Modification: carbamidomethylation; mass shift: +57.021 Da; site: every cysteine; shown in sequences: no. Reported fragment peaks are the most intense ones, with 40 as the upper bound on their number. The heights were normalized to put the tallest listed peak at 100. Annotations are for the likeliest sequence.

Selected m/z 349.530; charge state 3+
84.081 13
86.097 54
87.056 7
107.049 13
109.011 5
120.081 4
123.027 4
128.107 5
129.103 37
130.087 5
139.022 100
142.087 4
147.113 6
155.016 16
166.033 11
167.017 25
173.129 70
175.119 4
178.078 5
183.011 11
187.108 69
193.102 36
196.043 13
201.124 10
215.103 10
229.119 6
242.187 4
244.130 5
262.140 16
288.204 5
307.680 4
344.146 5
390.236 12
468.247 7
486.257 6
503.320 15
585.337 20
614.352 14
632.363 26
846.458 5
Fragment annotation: -
ID: unknown

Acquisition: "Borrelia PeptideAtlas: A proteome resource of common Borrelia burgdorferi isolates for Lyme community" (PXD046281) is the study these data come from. Sample source (organism): Borreliella burgdorferi. Experimental condition: run type: fraction series; strain: B31-5A4; extract: total proteome, high pH reversed-phase fractionation; fraction: fraction 7.